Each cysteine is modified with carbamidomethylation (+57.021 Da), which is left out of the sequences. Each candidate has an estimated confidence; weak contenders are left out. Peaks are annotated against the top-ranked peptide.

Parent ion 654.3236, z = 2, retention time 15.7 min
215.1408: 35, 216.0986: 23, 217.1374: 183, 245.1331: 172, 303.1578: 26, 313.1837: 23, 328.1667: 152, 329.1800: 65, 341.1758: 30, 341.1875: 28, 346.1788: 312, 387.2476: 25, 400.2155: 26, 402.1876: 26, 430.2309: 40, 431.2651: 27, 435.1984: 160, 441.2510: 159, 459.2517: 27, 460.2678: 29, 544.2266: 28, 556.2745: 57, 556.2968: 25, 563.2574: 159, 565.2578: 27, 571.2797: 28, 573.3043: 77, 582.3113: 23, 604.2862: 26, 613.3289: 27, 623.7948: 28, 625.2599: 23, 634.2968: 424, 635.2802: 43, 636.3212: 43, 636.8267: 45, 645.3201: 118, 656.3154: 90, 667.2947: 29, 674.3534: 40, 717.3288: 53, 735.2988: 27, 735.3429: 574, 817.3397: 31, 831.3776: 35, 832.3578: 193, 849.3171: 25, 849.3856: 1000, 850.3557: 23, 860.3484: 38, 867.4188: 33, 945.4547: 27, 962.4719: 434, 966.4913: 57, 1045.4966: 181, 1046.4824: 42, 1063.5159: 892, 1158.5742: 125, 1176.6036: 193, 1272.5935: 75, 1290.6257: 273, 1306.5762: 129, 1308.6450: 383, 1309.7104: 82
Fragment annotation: [(435.1984, "y3 +EMR"), (563.2574, "y4 +Q"), (634.2968, "y5 +A"), (735.3429, "y6 +T"), (849.3856, "y7 +N"), (962.4719, "y8 +L"), (1063.5159, "y9 +T"), (1176.6036, "y10 +I"), (245.1331, "b2 +MI"), (346.1788, "b3 +T"), (573.3043, "b5 +LN"), (674.3534, "b6 +T"), (717.3288, "y6-H2O"), (831.3776, "y7-H2O"), (832.3578, "y7-NH3"), (1045.4966, "y9-H2O"), (1046.4824, "y9-NH3"), (328.1667, "b3-H2O"), (441.2510, "b4-H2O"), (556.2745, "b5-NH3"), (217.1374, "a2"), (645.3201, "precursor-H2O 2+"), (216.0986, "internal-NT"), (329.1800, "internal-TLN"), (400.2155, "internal-LNTA"), (430.2309, "internal-TLNT")]
Proposed peptide: MITLNTAQEMR - 99%
Formula: C53H94N16O18S2 | Calculated mass: 1306.6373 Da | Error: -3.6 ppm | Intensity explained: 73% | Cleavages seen: 8 of 10 | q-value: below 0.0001 | Protein's organism: Akkermansia muciniphila | Measured neutral mass: 1306.633 Da | Order not shown by the fragments: E9-R11

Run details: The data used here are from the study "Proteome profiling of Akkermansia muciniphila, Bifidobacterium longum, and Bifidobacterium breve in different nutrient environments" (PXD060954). Derived from Akkermansia muciniphila ATCC BAA-835. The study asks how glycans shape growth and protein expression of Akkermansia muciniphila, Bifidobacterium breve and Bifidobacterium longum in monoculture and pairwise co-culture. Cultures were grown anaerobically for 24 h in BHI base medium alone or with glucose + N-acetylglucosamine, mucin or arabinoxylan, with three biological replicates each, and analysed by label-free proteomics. Sample conditions: strain: ATCC BAA-835; treatment: monoculture; medium: BHI base medium; material: cell pellet; time: 24 h. Digestion was done with trypsin. The data come from timsTOF Pro.